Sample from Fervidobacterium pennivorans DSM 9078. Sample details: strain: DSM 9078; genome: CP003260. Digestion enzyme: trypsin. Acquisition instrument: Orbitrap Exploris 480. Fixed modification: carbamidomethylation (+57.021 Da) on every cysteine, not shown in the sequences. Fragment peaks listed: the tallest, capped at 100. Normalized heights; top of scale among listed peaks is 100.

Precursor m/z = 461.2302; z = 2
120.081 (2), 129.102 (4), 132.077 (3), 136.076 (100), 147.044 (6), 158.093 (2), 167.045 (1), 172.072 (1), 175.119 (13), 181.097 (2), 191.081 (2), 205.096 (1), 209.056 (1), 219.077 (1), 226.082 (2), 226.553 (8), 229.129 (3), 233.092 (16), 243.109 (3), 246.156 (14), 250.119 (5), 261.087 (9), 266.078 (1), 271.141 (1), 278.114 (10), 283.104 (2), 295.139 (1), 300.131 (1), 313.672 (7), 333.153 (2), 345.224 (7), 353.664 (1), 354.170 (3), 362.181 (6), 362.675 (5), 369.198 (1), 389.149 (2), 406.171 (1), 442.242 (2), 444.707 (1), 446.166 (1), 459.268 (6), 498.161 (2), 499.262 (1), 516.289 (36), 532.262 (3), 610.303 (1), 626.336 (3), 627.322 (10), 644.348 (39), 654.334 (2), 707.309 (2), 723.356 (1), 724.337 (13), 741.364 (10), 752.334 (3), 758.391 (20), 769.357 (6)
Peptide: YNQGNVAR, probability 99%
Elemental formula: C38H60N14O13
Monoisotopic mass: 920.4464 Da
Precursor error: -0.6 ppm
Matched intensity: 72%
Cleavages seen: 7 of 7
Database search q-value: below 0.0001
Species: Fervidobacterium pennivorans
Peptide ends: one end was not made by the enzyme
Fragment ions:
136.076	imm. Y
644.348	y6+
516.289	y5+
758.391	y7+
246.156	y2+
175.119	y1+
278.114	b2+
741.364	y7-NH3+
627.322	y6-NH3+
261.087	b2-NH3+
345.224	y3+
459.268	y4+
250.119	a2+
229.129	y2-NH3+
243.109	int(NQ)
442.242	y4-NH3+
389.149	b3-NH3+
158.093	y1-NH3+
300.131	int(NQG)
499.262	y5-NH3+
271.141	int(GNV)
406.171	b3+
172.072	int(GN)
446.166	b4-NH3+